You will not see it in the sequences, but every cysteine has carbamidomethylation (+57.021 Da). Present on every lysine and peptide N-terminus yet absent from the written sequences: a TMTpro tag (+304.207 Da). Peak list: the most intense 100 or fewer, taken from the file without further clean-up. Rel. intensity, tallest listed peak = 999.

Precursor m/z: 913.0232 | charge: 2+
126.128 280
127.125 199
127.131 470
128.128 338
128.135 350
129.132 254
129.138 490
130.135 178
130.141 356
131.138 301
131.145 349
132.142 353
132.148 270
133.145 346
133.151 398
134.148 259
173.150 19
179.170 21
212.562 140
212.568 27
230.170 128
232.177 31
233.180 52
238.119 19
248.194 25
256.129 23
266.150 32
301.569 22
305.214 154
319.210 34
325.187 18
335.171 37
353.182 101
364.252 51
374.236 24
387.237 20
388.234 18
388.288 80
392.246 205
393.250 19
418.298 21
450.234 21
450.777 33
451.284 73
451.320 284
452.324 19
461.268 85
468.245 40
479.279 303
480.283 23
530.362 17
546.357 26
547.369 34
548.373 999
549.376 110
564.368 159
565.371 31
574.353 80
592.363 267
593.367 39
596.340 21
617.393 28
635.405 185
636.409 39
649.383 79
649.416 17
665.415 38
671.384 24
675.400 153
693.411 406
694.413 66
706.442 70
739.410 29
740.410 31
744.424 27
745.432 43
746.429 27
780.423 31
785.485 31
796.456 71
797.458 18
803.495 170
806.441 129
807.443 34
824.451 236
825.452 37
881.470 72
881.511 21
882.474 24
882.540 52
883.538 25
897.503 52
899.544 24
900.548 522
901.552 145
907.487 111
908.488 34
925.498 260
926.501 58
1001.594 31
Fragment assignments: y1 +K at 451.320; y2 +P at 548.373; y3 +S at 635.405; y4 +A at 706.442; y5 +P at 803.495; y6 +P at 900.548; y6++ at 450.777; y7 +T at 1001.594; b1 +S at 392.246; b2 +S at 479.279; b3 +I at 592.363; b4 +T at 693.411; b5 +M at 824.451; b6 +T at 925.498; y2-H2O at 530.362; y3-H2O at 617.393; y5-H2O at 785.485; y6-H2O at 882.540; b2-H2O at 461.268; b3-H2O at 574.353; b4-H2O at 675.400; b5-H2O at 806.441; b6-H2O at 907.487; a1 at 364.252; a2 at 451.284; a3 at 564.368; a4 at 665.415; a5 at 796.456; a6 at 897.503; int. PAS-H2O at 238.119; int. PAS at 256.129; int. PPA at 266.150; int. PPAS at 353.182; int. PPASP at 450.234; cleaved tag at 305.214; reporter at 126.128; reporter at 127.125; reporter at 127.131; reporter at 128.128; reporter at 128.135; reporter at 129.132; reporter at 129.138; reporter at 130.135; reporter at 130.141; reporter at 131.138; reporter at 131.145; reporter at 132.142; reporter at 132.148; reporter at 133.145; reporter at 133.151; reporter at 134.148; b1 iso1 at 393.250; y1 iso1 at 452.324; b2 iso1 at 480.283; y2 iso1 at 549.376; a3 iso1 at 565.371; b3 iso1 at 593.367; y3 iso1 at 636.409; b4 iso1 at 694.413; a5 iso1 at 797.458; b5-H2O iso1 at 807.443; b5 iso1 at 825.452; y6-H2O iso1 at 883.538; y6 iso1 at 901.552; b6-H2O iso1 at 908.488; b6 iso1 at 926.501
Candidates, best first: {"SSITMTPPASPK": "99%"}
Mods: only the fixed ones
Molecular formula: C68[13C]14H139N15[15N]4O24S
Mass error: +0.3 ppm
Backbone bonds with an ion: 11 of 11
From protein: Ankyrin-3 (Ank3, O70511)
Protein's organism: Rattus norvegicus
Measured neutral mass: 1824.032 Da
Order not fixed by the main ion series: none

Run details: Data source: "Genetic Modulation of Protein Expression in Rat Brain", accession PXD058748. Sample source (organism): Rattus norvegicus. The sample: material: whole brain. Digestion enzyme: trypsin. Recorded with HCD fragmentation (instrument: Orbitrap Fusion).